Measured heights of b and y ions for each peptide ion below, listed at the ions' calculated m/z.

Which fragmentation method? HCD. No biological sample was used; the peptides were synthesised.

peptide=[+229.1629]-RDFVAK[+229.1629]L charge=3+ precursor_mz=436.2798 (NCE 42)
• 251.153 — 100 [b2++]
• 560.397 — 57 [y3]
• 489.360 — 38 [y2]
• 193.639 — 17 [b1++]
• 818.472 — 17 [b5]
• 501.298 — 16 [b2]
• 324.687 — 15 [b3++]
• 132.102 — 11 [y1]
• 409.740 — 11 [b5++]
• 659.465 — 9 [y4]
• 747.435 — 9 [b4]
• 648.367 — 8 [b3]
• 374.221 — 7 [b4++]
• 921.561 — 4 [y6]
• 806.534 — 3 [y5]

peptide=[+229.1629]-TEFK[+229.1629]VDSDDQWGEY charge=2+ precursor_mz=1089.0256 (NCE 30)
• 748.388 — 100 [b9++]
• 812.417 — 69 [b10++]
• 998.489 — 41 [b13++]
• 690.874 — 40 [b8++]
• 905.457 — 25 [b11++]
• 933.967 — 23 [b12++]
• 460.260 — 9 [b2]
• 1178.682 — 8 [b6]
• 331.218 — 4 [b1]
• 964.587 — 4 [b4]
• 1063.655 — 4 [b5]
• 554.225 — 3 [y4]
• 1495.768 — 3 [b9]
• 182.081 — 2 [y1]
• 607.329 — 2 [b3]
• 633.361 — 2 [b7++]
• 1380.741 — 2 [b8]
• 1623.827 — 2 [b10]
• 311.124 — 1 [y2]
• 682.283 — 1 [y5]

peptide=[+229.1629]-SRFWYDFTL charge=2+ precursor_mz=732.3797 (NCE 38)
• 542.774 — 100 [b6++]
• 1084.541 — 11 [b6]
• 233.150 — 10 [y2]
• 616.309 — 10 [b7++]
• 666.832 — 6 [b8++]
• 485.261 — 4 [b5++]
• 132.102 — 3 [y1]
• 403.729 — 3 [b4++]
• 473.303 — 3 [b2]
• 806.451 — 2 [b4]
• 1231.610 — 2 [b7]
• 620.372 — 1 [b3]
• 969.514 — 1 [b5]

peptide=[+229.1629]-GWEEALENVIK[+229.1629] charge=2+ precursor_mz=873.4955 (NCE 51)
• 287.192 — 100 [b1]
• 731.356 — 79 [b4]
• 602.314 — 68 [b3]
• 473.271 — 44 [b2]
• 802.393 — 39 [b5]
• 376.276 — 38 [y1]
• 489.360 — 14 [y2]
• 915.477 — 10 [b6]
• 1044.520 — 6 [b7]
• 588.428 — 3 [y3]
• 1158.563 — 3 [b8]
• 702.471 — 1 [y4]

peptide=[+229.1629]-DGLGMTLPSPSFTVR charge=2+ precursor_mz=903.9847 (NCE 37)
• 345.197 — 100 [b1]
• 890.473 — 87 [y8]
• 175.119 — 86 [y1]
• 1462.772 — 76 [y14]
• 804.412 — 75 [b6]
• 917.496 — 66 [b7]
• 402.219 — 43 [b2]
• 703.365 — 41 [b5]
• 572.324 — 36 [b4]
• 1292.667 — 34 [y12]
• 515.303 — 31 [b3]
• 1104.605 — 28 [y10]
• 1101.581 — 26 [b9]
• 1003.557 — 24 [y9]
• 706.388 — 20 [y6]
• 1405.751 — 12 [y13]
• 1285.666 — 11 [b11]
• 274.187 — 10 [y2]
• 1432.734 — 10 [b12]

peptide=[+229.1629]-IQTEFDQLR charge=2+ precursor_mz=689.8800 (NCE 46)
• 175.119 — 100 [y1]
• 416.262 — 60 [y3]
• 343.254 — 49 [b1]
• 471.313 — 44 [b2]
• 701.403 — 32 [b4]
• 572.361 — 22 [b3]
• 288.203 — 15 [y2]
• 963.498 — 14 [b6]
• 678.357 — 8 [y5]
• 531.289 — 5 [y4]
• 848.472 — 4 [b5]
• 908.447 — 4 [y7]
• 807.400 — 3 [y6]
• 1036.506 — 3 [y8]

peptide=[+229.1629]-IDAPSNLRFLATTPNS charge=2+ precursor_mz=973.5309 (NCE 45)
• 458.281 — 100 [b2]
• 529.318 — 32 [b3]
• 343.254 — 26 [b1]
• 317.146 — 21 [y3]
• 827.446 — 18 [b6]
• 220.093 — 11 [y2]
• 713.403 — 6 [b5]
• 548.819 — 4 [b8++]
• 714.414 — 4 [b11++]
• 940.530 — 4 [b7]
• 626.371 — 3 [b4]
• 418.193 — 2 [y4]
• 1488.781 — 2 [y14]
• 1119.616 — 1 [y10]

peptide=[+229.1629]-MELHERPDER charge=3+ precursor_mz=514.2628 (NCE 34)
• 619.313 — 100 [b8++]
• 304.162 — 82 [y2]
• 175.119 — 17 [y1]
• 490.253 — 11 [b2]
• 603.337 — 9 [b3]
• 683.835 — 9 [b9++]
• 513.274 — 7 [b6++]
• 516.241 — 7 [y4]
• 526.268 — 6 [y8++]
• 336.675 — 3 [y5++]
• 435.223 — 3 [b5++]
• 869.439 — 3 [b5]
• 361.211 — 2 [b1]
• 590.789 — 2 [y9++]
• 740.396 — 2 [b4]

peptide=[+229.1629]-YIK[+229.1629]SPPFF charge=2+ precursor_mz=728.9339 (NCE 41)
• 507.260 — 100 [y4]
• 475.807 — 86 [b4++]
• 393.234 — 82 [b1]
• 506.318 — 46 [b2]
• 410.207 — 30 [y3]
• 863.576 — 20 [b3]
• 313.155 — 14 [y2]
• 524.334 — 11 [b5++]
• 950.608 — 9 [b4]
• 951.550 — 7 [y6]
• 646.394 — 6 [b7++]
• 1064.634 — 4 [y7]
• 166.086 — 3 [y1]
• 572.860 — 3 [b6++]
• 594.292 — 3 [y5]

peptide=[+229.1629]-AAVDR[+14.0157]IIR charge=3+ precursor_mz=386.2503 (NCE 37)
• 175.119 — 100 [y1]
• 372.244 — 91 [b2]
• 286.206 — 77 [y4++]
• 378.732 — 62 [b5++]
• 401.287 — 51 [y3]
• 288.203 — 40 [y2]
• 586.340 — 39 [b4]
• 301.207 — 36 [b1]
• 471.313 — 30 [b3]
• 428.772 — 20 [y7++]
• 435.274 — 12 [b6++]
• 393.253 — 5 [y6++]
• 343.719 — 4 [y5++]
• 686.431 — 2 [y5]

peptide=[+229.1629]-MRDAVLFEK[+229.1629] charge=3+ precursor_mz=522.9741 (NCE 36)
• 652.387 — 100 [y3]
• 505.318 — 76 [y2]
• 316.673 — 50 [b3++]
• 376.276 — 43 [y1]
• 765.471 — 43 [y4]
• 458.268 — 34 [b6++]
• 802.444 — 26 [b5]
• 401.726 — 23 [b5++]
• 596.323 — 21 [b8++]
• 915.528 — 21 [b6]
• 531.802 — 18 [b7++]
• 352.192 — 17 [b4++]
• 935.576 — 16 [y6]
• 703.376 — 9 [b4]
• 1062.597 — 9 [b7]
• 864.539 — 8 [y5]
• 517.312 — 7 [b2]
• 632.339 — 7 [b3]
• 1191.639 — 7 [b8]
• 1050.603 — 6 [y7]
• 259.160 — 5 [b2++]
• 326.697 — 3 [y3++]
• 361.211 — 2 [b1]
• 603.856 — 2 [y8++]